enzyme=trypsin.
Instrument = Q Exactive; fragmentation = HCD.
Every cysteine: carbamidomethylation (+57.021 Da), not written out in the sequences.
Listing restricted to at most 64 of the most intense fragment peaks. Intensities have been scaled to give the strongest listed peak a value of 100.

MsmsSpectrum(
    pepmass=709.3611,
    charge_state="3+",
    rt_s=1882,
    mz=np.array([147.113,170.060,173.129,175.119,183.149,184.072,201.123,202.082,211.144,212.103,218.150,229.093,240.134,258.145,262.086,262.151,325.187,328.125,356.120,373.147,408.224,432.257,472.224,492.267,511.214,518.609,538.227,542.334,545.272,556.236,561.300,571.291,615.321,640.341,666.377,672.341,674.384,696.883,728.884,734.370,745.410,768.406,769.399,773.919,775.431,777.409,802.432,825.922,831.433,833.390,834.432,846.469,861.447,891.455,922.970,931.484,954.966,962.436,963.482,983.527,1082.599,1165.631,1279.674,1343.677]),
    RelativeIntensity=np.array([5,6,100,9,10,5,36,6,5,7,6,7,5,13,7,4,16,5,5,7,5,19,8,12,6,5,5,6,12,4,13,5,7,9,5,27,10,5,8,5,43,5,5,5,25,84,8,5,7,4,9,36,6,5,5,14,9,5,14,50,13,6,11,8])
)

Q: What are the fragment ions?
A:
173.129 a2
175.119 y1
183.149 int PI-CO
184.072 int SN-H2O
201.123 b2
202.082 int SN
211.144 int PI
212.103 int NP
229.093 int NN
240.134 b3-H2O
258.145 b3
262.086 int NM(ox)
262.151 y2
325.187 int NPI
373.147 int GSNN
432.257 y4
472.224 int PINM(ox)
492.267 y9++
556.236 b6-NH3
561.300 y5
571.291 int PINM(ox)V
615.321 y11++
640.341 y12-CH4SO++
672.341 y12++
674.384 y6
696.883 y13-CH4SO++
728.884 y13++
745.410 y14-CH4SO++
768.406 y14-H2O++
775.431 y7
777.409 y14++
802.432 y15-CH4SO++
825.922 y15-NH3++
834.432 y15++
846.469 y8
891.455 y16++
931.484 y18-CH4SO++
954.966 y18-NH3++
963.482 y18++
983.527 y9
1082.599 y10
1165.631 y11-CH4SO
1279.674 y12-CH4SO
1343.677 y12

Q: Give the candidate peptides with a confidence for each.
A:
1. SLGSNNPINM(ox)VHATIEGLSR - 99%